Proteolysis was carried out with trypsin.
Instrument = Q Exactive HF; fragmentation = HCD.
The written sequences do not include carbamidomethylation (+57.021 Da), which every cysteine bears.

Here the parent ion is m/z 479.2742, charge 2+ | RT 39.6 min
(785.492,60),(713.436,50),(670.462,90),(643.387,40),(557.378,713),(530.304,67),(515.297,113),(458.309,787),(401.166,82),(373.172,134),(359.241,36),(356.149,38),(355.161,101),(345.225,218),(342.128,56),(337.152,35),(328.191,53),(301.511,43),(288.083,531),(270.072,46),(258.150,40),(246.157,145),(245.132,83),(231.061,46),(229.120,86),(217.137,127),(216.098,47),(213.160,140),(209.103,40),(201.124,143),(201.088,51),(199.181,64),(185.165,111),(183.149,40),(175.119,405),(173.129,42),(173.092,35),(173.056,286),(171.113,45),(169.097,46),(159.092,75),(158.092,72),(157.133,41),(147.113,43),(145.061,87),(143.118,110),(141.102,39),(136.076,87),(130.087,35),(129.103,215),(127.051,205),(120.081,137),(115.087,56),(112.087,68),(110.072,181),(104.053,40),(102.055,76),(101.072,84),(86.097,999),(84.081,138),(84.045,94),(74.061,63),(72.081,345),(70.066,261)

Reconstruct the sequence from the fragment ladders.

Charge 2+ and m/z 479.2742 put the neutral mass of the precursor at 956.534 Da.

y ladder, starting at 19.018 for water plus a proton, read from the C-terminus:
y1 175.119: +156.101 = R
y2 246.157: +71.038 = A
y3 345.225: +99.068 = V
y4 458.309: +113.084 = L/I
y5 557.378: +99.069 = V
y6 670.462: +113.084 = L/I
y7 785.492: +115.030 = D
Intact peptide (MH+) less the final y ion: 172.05 = tentatively D + G, order unknown

The b ladder begins at 1.007 (a proton) and is read from the N-terminus:
b2 173.056: +172.049 = tentatively D + G, order unknown
b3 288.083: +115.027 = D
b4 401.166: +113.083 = L/I

These steps get as far as [172.049]DLVLVAR, leaving the gaps open. L = Leu or Ile.

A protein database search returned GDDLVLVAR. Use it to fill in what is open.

172.049 Da is GD, whose residues add up to 172.048.
Peptide mass: 956.529 Da (calculated).

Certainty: 0.99
Fragment annotation: immonium L/I (86.097); y4 (458.309); y5 (557.378); b3 (288.083); y1 (175.119); immonium V (72.081); b2 (173.056); y3 (345.225); y2 (246.157); DL-CO internal (201.124); LV internal (213.160); a4 (373.172); LV-CO internal (185.165); VA-CO internal (143.118); y6 (670.462); a2 (145.061); DL internal (229.120); b4 (401.166); y1-NH3 (158.092); immonium R-NH3 (112.087); y7 (785.492); b3-H2O (270.072); DD internal (231.061); VA internal (171.113)